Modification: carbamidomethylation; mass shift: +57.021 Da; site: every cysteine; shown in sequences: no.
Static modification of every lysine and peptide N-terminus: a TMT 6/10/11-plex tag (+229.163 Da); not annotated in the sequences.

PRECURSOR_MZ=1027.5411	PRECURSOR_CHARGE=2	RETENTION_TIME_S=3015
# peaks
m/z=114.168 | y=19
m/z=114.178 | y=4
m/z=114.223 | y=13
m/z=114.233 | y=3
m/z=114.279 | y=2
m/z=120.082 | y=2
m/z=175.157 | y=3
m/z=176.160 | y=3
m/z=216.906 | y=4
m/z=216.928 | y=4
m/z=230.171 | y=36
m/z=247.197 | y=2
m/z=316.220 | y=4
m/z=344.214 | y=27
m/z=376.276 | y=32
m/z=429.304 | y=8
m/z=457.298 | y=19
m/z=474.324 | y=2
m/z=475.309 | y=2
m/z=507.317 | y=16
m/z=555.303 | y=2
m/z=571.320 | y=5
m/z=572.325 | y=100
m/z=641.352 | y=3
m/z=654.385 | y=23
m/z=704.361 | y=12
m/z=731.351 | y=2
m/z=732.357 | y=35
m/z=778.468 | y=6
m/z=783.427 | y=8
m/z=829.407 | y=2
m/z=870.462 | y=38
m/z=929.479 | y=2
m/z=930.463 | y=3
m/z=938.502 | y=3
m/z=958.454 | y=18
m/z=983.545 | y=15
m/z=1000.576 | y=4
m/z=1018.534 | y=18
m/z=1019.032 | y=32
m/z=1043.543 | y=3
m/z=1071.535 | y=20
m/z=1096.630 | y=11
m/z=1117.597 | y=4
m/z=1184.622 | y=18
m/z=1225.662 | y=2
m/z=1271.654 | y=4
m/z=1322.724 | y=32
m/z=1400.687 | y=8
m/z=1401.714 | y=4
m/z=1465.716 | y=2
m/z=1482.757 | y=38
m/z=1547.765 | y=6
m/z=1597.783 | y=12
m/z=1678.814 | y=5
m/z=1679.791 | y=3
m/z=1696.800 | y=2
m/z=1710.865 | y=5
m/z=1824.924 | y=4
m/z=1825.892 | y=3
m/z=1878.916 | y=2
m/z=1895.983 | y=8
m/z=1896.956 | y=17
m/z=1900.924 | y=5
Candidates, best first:
#1 NLDCPELISEFMK (99%)
Modifications: only the fixed ones
Elemental formula: C85[13C]8H150N18[15N]2O27S2
Calculated mass: 2053.0630 Da
Mass error: +2.3 ppm
Matched intensity: 81%
Bonds covered: 12 of 12
Protein match: Cbx5 protein (Cbx5, B2RYU7)
Location: 56-68
Measured neutral mass: 2053.068 Da
Peak assignments: imm F at 120.082, tag ion at 230.171, a1+ at 316.220, b1+ at 344.214, y1+ at 376.276, a2+ at 429.304, b2+ at 457.298, y2+ at 507.317, b3-NH3+ at 555.303, b3+ at 572.325, y3+ at 654.385, a4+ at 704.361, b4+ at 732.357, y4+ at 783.427, b5+ at 829.407, y5+ at 870.462, a6+ at 930.463, b6+ at 958.454, y6+ at 983.545, precursor-H2O++ at 1018.534, precursor-NH3++ at 1019.032, a7+ at 1043.543, b7+ at 1071.535, y7+ at 1096.630, b8+ at 1184.622, y8+ at 1225.662, b9+ at 1271.654, y9+ at 1322.724, b10+ at 1400.687, y10+ at 1482.757, b11+ at 1547.765, y11+ at 1597.783, b12+ at 1678.814, y12+ at 1710.865

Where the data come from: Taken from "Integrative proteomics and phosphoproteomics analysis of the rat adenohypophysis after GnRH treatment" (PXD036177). Origin (species): Rattus norvegicus. Sample details: material: adenohypophysis; multiplexed conditions: negative control and GnRH (gonadorelin) treated. The proteins had been digested by trypsin. Instrument: Q Exactive HF (fragmentation by HCD).